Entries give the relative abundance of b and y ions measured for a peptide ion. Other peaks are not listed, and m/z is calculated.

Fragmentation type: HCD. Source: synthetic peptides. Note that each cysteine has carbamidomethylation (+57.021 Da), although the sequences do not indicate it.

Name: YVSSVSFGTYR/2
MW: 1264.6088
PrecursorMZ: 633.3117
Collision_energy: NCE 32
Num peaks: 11
175.119 50 y1
263.139 180 b2
338.182 20 y2
350.171 40 b3
496.251 70 y4
643.320 90 y5
730.352 360 y6
829.420 120 y7
916.452 140 y8
1003.484 999 y9
1102.553 40 y10

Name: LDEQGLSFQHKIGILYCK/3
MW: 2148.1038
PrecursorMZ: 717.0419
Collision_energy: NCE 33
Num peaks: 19
147.113 420 y1
229.118 899 b2
307.143 999 y2
358.161 260 b3
470.207 559 y3
566.321 240 y9++
583.291 509 y4
656.325 80 b6
696.375 90 y5
703.884 110 y11++
747.400 719 y12++
753.396 529 y6
832.453 949 y14++
866.480 470 y7
896.482 100 y15++
961.004 110 y16++
994.575 220 y8
1018.517 300 y17++
1131.634 380 y9

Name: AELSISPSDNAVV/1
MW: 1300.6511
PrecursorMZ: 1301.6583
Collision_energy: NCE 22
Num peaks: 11
601.319 60 b6
701.346 999 y7
785.404 30 b8
788.378 679 y8
900.431 90 b9
901.463 50 y9
988.495 100 y10
1014.474 110 b10
1085.511 340 b11
1101.579 100 y11
1184.579 539 b12

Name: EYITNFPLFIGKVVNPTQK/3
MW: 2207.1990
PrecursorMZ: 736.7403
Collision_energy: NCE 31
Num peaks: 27
147.113 60 y1
275.171 60 y2
293.113 599 b2
376.219 20 y3
406.197 60 b3
457.277 20 y8++
473.272 260 y4
485.788 70 y9++
507.245 20 b4
542.330 50 y10++
587.315 150 y5
615.864 120 y11++
672.406 60 y12++
686.383 130 y6
720.932 999 y13++
785.452 150 y7
794.466 549 y14++
851.488 380 y15++
902.012 719 y16++
913.547 80 y8
958.554 250 y17++
970.568 370 y9
1040.085 20 y18++
1083.652 180 y10
1230.720 130 y11
1343.805 50 y12
1440.857 160 y13

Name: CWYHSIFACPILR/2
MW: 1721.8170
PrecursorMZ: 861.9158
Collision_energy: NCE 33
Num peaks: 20
175.119 210 y1
288.203 40 y2
347.117 539 b2
498.340 140 y4
510.181 260 b3
607.329 210 y10++
647.240 110 b4
658.370 140 y5
688.861 50 y11++
729.408 250 y6
734.271 130 b5
847.356 40 b6
876.476 559 y7
989.560 390 y8
994.424 30 b7
1065.461 30 b8
1076.592 999 y9
1213.651 509 y10
1225.492 40 b9
1376.714 210 y11

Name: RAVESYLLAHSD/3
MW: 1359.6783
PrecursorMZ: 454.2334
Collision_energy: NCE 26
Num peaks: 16
134.045 20 y1
221.077 20 y2
271.632 80 y5++
327.214 70 b3
328.174 60 y6++
358.136 280 y3
410.222 20 b7++
429.173 360 y4
456.257 200 b4
542.257 739 y5
543.289 719 b5
655.341 410 y6
706.352 999 b6
818.404 40 y7
819.436 290 b7
905.436 20 y8

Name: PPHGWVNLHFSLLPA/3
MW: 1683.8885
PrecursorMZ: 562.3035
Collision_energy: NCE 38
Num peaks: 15
187.108 999 y2
195.113 20 b2
332.172 10 b3
389.193 10 b4
394.696 40 b7++
451.238 20 b8++
519.767 350 b9++
575.273 20 b5
593.301 140 b10++
636.817 240 b11++
674.341 20 b6
693.359 20 b12++
788.384 70 b7
901.468 270 b8
1038.527 30 b9

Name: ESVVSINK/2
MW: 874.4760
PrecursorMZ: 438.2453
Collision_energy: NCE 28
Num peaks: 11
147.113 60 y1
217.082 70 b2
261.156 290 y2
280.674 50 y5++
316.150 40 b3
330.208 30 y6++
374.240 120 y3
461.272 999 y4
560.340 599 y5
659.409 190 y6
746.441 60 y7

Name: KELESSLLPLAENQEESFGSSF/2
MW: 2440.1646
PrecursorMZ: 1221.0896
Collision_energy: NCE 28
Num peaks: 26
166.086 10 y1
253.118 40 y2
258.145 20 b2
340.150 20 y3
371.229 50 b3
397.172 30 y4
500.271 30 b4
544.240 50 y5
587.304 30 b5
631.272 40 y6
674.336 40 b6
760.315 20 y7
787.420 210 b7
841.436 20 b15++
889.357 10 y8
900.504 999 b8
905.957 20 b16++
949.473 20 b17++
997.556 30 b9
1017.416 20 y9
1110.641 100 b10
1131.459 20 y10
1138.550 30 b21++
1181.678 80 b11
1310.720 50 b12
1541.675 70 y14

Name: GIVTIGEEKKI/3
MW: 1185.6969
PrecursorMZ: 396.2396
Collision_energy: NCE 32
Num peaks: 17
132.102 60 y1
171.113 360 b2
260.197 230 y2
270.181 30 b3
352.203 100 y6++
371.229 20 b4
388.292 220 y3
408.745 180 y7++
459.269 140 y8++
464.261 20 b9++
508.803 40 y9++
517.334 130 y4
646.377 60 y5
703.398 999 y6
816.483 290 y7
917.530 160 y8
927.515 20 b9

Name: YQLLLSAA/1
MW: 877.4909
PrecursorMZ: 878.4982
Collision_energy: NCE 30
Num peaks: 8
161.092 20 y2
248.124 40 y3
292.129 959 b2
361.208 30 y4
405.213 999 b3
474.292 20 y5
518.297 230 b4
631.381 40 b5

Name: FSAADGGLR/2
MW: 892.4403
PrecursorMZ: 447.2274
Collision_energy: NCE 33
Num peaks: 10
175.119 110 y1
235.108 210 b2
288.203 10 y2
306.145 40 b3
345.224 30 y3
402.246 719 y4
517.273 430 y5
588.310 559 y6
659.347 999 y7
746.379 869 y8